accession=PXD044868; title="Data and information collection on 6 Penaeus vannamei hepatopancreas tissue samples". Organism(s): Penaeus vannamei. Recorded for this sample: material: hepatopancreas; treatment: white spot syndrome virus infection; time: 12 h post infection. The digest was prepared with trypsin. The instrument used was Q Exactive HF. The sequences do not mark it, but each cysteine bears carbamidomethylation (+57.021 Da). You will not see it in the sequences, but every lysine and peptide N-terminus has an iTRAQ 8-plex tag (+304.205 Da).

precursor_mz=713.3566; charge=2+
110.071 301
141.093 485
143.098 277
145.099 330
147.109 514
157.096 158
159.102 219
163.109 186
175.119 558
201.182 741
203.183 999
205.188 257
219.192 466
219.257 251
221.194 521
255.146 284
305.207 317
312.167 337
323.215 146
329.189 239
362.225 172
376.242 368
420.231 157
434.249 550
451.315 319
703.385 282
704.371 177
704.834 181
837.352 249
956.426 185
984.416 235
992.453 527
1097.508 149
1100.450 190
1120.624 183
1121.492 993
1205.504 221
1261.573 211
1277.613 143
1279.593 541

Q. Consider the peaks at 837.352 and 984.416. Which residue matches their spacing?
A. Observed 147.064, residue mass 147.068, matched to phenylalanine (F).

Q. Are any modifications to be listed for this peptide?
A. The answer is no.

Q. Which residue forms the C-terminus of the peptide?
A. Residue: arginine (R).

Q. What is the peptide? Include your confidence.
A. ECENFLGPR (98%)

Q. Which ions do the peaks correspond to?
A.
175.12	y1
329.19	y3
703.39	y6
992.45	y8
434.25	b1
837.35	b4
984.42	b5
1097.51	b6
255.15	y2-NH3
312.17	y3-NH3
704.83	precursor-NH3^2
305.21	whole tag